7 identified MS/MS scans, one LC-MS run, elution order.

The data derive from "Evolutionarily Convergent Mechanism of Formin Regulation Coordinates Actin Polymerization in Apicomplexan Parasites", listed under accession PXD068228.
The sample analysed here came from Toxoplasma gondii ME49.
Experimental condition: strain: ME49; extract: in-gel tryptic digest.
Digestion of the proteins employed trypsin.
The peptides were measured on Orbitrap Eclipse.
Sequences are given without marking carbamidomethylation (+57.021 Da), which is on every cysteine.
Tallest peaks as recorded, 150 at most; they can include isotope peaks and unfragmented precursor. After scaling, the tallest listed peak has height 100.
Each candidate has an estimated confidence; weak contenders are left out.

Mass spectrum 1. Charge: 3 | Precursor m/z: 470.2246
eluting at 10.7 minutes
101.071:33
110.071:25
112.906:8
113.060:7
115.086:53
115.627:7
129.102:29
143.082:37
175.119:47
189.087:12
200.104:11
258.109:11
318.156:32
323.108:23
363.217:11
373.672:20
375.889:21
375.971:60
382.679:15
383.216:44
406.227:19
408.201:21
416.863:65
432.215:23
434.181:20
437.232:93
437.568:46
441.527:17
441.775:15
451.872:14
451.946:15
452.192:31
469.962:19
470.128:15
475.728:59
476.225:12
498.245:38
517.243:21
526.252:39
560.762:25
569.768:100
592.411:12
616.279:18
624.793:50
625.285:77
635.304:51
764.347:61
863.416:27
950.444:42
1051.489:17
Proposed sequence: AAQSTSVEHDAHR
Confidence: 99%
Calculated monoisotopic mass: 1407.6491 Da
Share of listed intensity explained: 62%
Species: Toxoplasma gondii
Ions assigned: 175.12 y1, 383.22 y3, 498.25 y4, 635.30 y5, 318.16 y5^2+, 764.35 y6, 382.68 y6^2+, 863.42 y7, 432.22 y7^2+, 950.44 y8, 475.73 y8^2+, 1051.49 y9, 526.25 y9^2+, 569.77 y10^2+, 143.08 b2, 373.67 y6-H2O^2+, 517.24 y9-H2O^2+, 560.76 y10-H2O^2+, 624.79 y11-H2O^2+, 625.29 y11-NH3^2+, 115.09 a2, 189.09 int(ST), 200.10 int(AQ), 101.07 imm(Q), 110.07 imm(H), 476.23 y8^2+ isotope

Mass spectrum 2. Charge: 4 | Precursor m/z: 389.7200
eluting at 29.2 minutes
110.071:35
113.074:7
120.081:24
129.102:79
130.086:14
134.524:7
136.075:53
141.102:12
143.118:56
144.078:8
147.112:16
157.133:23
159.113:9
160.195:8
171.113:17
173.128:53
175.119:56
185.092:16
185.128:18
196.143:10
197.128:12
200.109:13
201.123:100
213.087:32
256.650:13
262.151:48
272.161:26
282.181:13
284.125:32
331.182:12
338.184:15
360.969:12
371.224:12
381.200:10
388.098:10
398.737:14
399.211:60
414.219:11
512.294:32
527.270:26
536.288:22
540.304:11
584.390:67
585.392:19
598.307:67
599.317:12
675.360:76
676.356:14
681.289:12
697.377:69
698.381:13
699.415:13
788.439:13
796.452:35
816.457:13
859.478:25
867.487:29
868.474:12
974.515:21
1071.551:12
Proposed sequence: DLKKPDAIYLHSR
Confidence: 99%
Calculated monoisotopic mass: 1554.8518 Da
Share of listed intensity explained: 53%
Species: Toxoplasma gondii
Ions assigned: 175.12 y1, 262.15 y2, 399.21 y3, 200.11 y3^2+, 512.29 y4, 256.65 y4^2+, 675.36 y5, 338.18 y5^2+, 788.44 y6, 859.48 y7, 974.52 y8, 1071.55 y9, 536.29 y9^2+, 697.38 b6, 381.20 y3-H2O, 527.27 y9-H2O^2+, 201.12 a2, 157.13 int(AI-CO), 185.09 int(PD-CO), 185.13 int(AI), 213.09 int(PD), 284.13 int(PDA), 110.07 imm(H), 136.08 imm(Y), 698.38 b6 isotope

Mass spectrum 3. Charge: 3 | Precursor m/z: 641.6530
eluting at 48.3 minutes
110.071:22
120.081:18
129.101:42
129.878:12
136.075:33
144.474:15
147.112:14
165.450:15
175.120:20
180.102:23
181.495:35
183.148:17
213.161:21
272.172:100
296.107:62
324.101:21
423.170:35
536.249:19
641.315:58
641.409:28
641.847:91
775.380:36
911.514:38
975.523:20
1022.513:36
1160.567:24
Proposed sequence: CYVLVQGQTVSVM[Oxidation]GTHK
Confidence: 90%
Calculated monoisotopic mass: 1921.9390 Da
Share of listed intensity explained: 36%
Species: Toxoplasma gondii
Ions assigned: 147.11 y1, 775.38 y7, 1160.57 y11, 324.10 b2, 423.17 b3, 536.25 b4, 129.10 y1-H2O, 296.11 a2, 110.07 imm(H), 136.08 imm(Y)

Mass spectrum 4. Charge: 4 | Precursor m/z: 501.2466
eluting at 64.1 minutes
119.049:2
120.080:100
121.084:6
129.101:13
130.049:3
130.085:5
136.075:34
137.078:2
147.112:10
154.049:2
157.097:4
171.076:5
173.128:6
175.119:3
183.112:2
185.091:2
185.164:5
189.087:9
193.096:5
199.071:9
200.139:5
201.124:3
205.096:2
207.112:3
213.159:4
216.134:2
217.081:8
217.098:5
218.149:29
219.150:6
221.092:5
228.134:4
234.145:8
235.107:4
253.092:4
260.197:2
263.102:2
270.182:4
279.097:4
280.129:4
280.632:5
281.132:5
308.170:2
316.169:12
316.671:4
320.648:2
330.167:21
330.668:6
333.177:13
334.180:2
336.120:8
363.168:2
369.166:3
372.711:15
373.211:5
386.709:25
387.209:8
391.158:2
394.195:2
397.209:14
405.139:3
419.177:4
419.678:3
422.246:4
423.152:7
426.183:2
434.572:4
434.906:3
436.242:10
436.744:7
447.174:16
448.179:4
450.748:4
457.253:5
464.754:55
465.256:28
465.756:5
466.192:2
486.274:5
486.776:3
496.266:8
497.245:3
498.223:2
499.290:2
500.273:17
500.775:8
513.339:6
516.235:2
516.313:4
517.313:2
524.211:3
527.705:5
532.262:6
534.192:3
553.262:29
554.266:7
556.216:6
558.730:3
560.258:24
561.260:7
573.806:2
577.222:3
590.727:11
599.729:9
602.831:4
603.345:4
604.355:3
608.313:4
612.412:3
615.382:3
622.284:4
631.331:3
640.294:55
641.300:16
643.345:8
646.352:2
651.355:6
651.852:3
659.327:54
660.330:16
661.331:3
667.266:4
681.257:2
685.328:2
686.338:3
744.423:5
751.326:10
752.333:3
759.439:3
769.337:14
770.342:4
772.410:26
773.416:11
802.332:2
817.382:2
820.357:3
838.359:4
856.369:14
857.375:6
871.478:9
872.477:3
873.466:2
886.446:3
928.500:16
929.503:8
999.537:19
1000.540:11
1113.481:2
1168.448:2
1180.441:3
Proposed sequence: DHGHLVIVGAFSESGYDAK
Confidence: 99%
Calculated monoisotopic mass: 2000.9592 Da
Share of listed intensity explained: 74%
Species: Toxoplasma gondii
Ions assigned: 147.11 y1, 218.15 y2, 333.18 y3, 553.26 y5, 640.29 y6, 320.65 y6^2+, 769.34 y7, 856.37 y8, 253.09 b2, 447.17 b4, 560.26 b5, 280.63 b5^2+, 659.33 b6, 330.17 b6^2+, 772.41 b7, 386.71 b7^2+, 871.48 b8, 436.24 b8^2+, 928.50 b9, 464.75 b9^2+, 999.54 b10, 573.81 b11^2+, 129.10 y1-H2O, 130.09 y1-NH3, 200.14 y2-H2O, 201.12 y2-NH3, 622.28 y6-H2O, 751.33 y7-H2O, 838.36 y8-H2O, 1113.48 y11-H2O, 608.31 b12-H2O^2+, 419.18 a4, 532.26 a5, 631.33 a6, 157.10 int(VG), 185.16 int(LV-CO), 189.09 int(SE-CO), 193.10 int(GY-CO), 199.07 int(SE-H2O), 207.11 int(FS-CO), 213.16 int(LV), 217.08 int(SE), 217.10 int(FS-H2O), 221.09 int(GY), 228.13 int(VGA), 235.11 int(FS), 270.18 int(IVG), 279.10 int(YD), 308.17 int(GHL), 336.12 int(GYD), 363.17 int(GAFS), 423.15 int(SGYD), 120.08 imm(F), 136.08 imm(Y), 121.08 imm(F) isotope, 137.08 imm(Y) isotope, 330.67 b6^2+ isotope, 334.18 y3 isotope, 387.21 b7^2+ isotope, 436.74 b8^2+ isotope, 448.18 b4 isotope, 465.26 b9^2+ isotope, 465.76 b9^2+ 2nd isotope, 554.27 y5 isotope, 561.26 b5 isotope, 641.30 y6 isotope, 660.33 b6 isotope, 661.33 b6 2nd isotope, 752.33 y7-H2O isotope, 770.34 y7 isotope, 773.42 b7 isotope, 857.38 y8 isotope, 872.48 b8 isotope, 929.50 b9 isotope, 1000.54 b10 isotope
Another precursor seems to contribute: LSEEGLEEVQQLK (3+), giving 260.20 y2, 516.31 y4, 615.38 y5, 744.42 y6, 873.47 y7

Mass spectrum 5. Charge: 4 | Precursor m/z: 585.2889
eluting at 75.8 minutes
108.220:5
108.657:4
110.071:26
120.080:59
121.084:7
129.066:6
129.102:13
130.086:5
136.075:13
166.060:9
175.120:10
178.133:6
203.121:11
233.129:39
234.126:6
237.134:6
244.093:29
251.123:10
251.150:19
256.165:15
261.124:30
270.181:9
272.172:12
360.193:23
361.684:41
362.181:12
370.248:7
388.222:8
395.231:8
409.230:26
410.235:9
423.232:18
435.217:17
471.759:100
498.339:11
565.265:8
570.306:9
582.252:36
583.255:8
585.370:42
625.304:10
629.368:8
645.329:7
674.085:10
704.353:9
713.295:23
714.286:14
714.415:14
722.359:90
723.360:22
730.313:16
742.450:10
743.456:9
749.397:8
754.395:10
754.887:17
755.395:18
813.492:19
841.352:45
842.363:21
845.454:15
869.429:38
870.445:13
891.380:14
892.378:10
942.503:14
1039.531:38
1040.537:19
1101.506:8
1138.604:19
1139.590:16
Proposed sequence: IHSEDMQPYVVGLFPTDHPR
Confidence: 99%
Calculated monoisotopic mass: 2337.1212 Da
Share of listed intensity explained: 57%
Species: Toxoplasma gondii
Ions assigned: 175.12 y1, 272.17 y2, 409.23 y3, 625.30 y5, 722.36 y6, 361.68 y6^2+, 869.43 y7, 435.22 y7^2+, 1039.53 y9, 1138.60 y10, 749.40 y13^2+, 251.15 b2, 582.25 b5, 713.30 b6, 841.35 b7, 704.35 y6-H2O, 233.13 int(PY-CO), 256.17 int(VVG), 261.12 int(PY), 270.18 int(VGL), 360.19 int(PYV), 629.37 int(PYVVGL), 110.07 imm(H), 120.08 imm(F), 136.08 imm(Y), 121.08 imm(F) isotope, 410.24 y3 isotope, 583.26 b5 isotope, 723.36 y6 isotope, 842.36 b7 isotope, 1040.54 y9 isotope

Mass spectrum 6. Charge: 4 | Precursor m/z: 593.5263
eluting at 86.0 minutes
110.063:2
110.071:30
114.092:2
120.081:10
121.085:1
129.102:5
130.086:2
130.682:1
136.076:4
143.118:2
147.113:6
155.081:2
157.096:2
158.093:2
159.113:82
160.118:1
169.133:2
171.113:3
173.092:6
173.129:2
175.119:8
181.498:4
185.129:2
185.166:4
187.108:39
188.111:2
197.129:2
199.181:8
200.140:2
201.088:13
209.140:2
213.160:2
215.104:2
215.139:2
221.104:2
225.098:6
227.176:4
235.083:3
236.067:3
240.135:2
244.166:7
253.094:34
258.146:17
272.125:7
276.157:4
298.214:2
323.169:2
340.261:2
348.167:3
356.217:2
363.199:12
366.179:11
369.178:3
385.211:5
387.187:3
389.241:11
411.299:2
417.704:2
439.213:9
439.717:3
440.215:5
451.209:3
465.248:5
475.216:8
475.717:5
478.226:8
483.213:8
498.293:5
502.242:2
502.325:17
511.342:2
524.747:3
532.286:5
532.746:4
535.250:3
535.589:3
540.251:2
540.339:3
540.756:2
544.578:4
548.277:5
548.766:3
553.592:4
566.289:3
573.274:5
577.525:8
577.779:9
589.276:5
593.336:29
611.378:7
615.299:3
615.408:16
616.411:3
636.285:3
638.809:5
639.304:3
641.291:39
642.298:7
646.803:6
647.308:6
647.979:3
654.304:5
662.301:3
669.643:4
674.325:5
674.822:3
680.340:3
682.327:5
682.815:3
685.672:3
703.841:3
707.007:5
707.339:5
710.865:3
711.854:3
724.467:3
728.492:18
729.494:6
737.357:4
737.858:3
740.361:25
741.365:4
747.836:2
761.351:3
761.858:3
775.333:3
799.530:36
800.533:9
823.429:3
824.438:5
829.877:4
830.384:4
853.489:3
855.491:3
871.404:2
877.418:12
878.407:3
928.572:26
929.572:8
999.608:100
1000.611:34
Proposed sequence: DHLVTM[Oxidation]HDVLDAMHVYDSTR
Confidence: 99%
Calculated monoisotopic mass: 2370.0733 Da
Share of listed intensity explained: 31%
Species: Toxoplasma gondii
Ions assigned: 175.12 y1, 363.20 y3, 478.23 y4, 641.29 y5, 740.36 y6, 877.42 y7, 439.21 y7^2+, 540.25 y9^2+, 654.30 y11^2+, 703.84 y12^2+, 761.35 y13^2+, 829.88 y14^2+, 553.59 y14^3+, 636.29 y16^3+, 707.01 y18^3+, 253.09 b2, 366.18 b3, 465.25 b4, 566.29 b5, 483.21 b8^2+, 532.75 b9^2+, 646.80 b11^2+, 682.33 b12^2+, 747.84 b13^2+, 544.58 b14^3+, 158.09 y1-NH3, 235.08 b2-H2O, 348.17 b3-H2O, 548.28 b5-H2O, 225.10 a2, 577.53 precursor-CH4SO^4+, 589.28 precursor-NH3^4+, 110.07 imm(H), 136.08 imm(Y), 439.72 y7^2+ isotope, 540.76 y9^2+ isotope, 577.78 precursor-CH4SO^4+ isotope, 642.30 y5 isotope, 647.31 b11^2+ isotope, 707.34 y18^3+ isotope, 741.37 y6 isotope, 761.86 y13^2+ isotope, 830.38 y14^2+ isotope
Another precursor seems to contribute: SVAEALILLEK (2+), giving 147.11 y1, 187.11 b2, 258.15 b3, 276.16 y2, 387.19 b4, 389.24 y3, 502.33 y4, 615.41 y5, 728.49 y6, 799.53 y7, 928.57 y8, 999.61 y9

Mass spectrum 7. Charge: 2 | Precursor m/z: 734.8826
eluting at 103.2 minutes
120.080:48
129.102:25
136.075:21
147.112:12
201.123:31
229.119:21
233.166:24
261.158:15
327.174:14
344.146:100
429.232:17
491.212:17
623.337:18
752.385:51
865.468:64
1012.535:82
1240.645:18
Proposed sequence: LDDLFIESFEIK
Confidence: 99%
Calculated monoisotopic mass: 1467.7497 Da
Share of listed intensity explained: 91%
Species: Toxoplasma gondii
Ions assigned: 147.11 y1, 623.34 y5, 752.39 y6, 865.47 y7, 1012.54 y8, 1240.65 y10, 229.12 b2, 344.15 b3, 129.10 y1-H2O, 201.12 a2, 233.17 int(LF-CO), 261.16 int(LF), 491.21 int(DDLF), 120.08 imm(F)